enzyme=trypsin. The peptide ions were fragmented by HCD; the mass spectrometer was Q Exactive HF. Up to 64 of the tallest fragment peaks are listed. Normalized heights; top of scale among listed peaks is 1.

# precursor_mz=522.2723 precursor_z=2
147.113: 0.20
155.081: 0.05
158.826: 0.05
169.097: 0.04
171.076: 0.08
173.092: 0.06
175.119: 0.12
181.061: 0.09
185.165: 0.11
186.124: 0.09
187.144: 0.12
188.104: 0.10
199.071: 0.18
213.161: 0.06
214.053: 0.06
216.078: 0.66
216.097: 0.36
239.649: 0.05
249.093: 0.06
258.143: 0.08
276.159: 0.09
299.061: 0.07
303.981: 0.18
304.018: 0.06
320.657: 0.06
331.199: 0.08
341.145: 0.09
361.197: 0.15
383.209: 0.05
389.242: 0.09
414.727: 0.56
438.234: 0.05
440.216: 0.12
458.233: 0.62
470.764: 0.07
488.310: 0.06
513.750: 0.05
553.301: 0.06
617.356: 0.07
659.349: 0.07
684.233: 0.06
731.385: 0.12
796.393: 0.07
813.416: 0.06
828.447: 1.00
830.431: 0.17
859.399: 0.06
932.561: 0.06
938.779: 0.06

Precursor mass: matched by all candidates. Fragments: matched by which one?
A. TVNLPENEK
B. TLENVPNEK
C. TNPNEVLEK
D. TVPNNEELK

Option C: TNPNEVLEK.

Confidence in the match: 0.99
Fragment annotation:
mz,ion
828.447,y(7)
414.727,y(7)(2+)
216.097,b(2)
147.113,y(1)
199.071,b(2)-NH3
731.385,y(6)
440.216,internal-PNEV
185.165,internal-VL-CO
188.104,a(2)
341.145,internal-PNE
276.159,y(2)
389.242,y(3)
258.143,y(2)-H2O
617.356,y(5)
553.301,internal-PNEVL
213.161,internal-VL
488.310,y(4)
513.750,precursor-NH3(2+)